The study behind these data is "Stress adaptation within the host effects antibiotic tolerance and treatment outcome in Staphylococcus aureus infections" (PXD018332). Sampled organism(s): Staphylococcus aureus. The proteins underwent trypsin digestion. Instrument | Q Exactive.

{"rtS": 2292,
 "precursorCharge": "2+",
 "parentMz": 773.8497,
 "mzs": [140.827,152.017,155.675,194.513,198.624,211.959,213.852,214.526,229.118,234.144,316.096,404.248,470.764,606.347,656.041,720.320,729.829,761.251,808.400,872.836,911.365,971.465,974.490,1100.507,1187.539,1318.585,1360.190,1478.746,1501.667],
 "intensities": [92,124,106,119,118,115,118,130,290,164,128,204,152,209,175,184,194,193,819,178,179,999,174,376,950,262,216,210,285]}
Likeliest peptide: LDMSEYSDTTAVSK (99%)
Modifications: none
Elemental formula: C64H103N15O27S
Error: -1.3 ppm
Explained intensity: 57%
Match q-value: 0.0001
Protein: ATP-dependent Clp protease ATP-binding subunit ClpL (clpL, Q99R88)
Protein positions: 484-497
Fragment ions: 229.118 -> b2; 234.144 -> y2; 404.248 -> y4; 606.347 -> y6; 808.400 -> y8; 971.465 -> y9; 1100.507 -> y10; 1187.539 -> y11; 1318.585 -> y12